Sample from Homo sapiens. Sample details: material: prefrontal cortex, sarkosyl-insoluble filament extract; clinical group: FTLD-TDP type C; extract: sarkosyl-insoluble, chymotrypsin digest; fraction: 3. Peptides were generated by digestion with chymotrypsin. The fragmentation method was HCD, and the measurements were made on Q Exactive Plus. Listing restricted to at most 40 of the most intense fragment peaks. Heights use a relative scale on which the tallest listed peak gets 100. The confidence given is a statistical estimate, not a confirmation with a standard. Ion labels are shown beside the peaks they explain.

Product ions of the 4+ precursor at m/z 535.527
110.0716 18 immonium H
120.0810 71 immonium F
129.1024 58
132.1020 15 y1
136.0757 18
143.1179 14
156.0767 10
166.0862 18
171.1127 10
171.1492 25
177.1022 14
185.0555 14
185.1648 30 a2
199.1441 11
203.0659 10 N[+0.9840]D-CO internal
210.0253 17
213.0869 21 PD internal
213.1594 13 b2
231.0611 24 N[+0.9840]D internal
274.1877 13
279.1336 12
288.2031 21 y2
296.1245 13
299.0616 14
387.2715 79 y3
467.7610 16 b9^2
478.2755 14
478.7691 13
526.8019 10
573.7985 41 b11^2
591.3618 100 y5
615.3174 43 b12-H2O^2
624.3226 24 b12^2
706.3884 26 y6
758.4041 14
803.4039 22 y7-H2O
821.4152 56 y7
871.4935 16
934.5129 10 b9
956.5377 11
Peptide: VLKHTGPNSPDTAN[+0.9840]DGFVRL - about even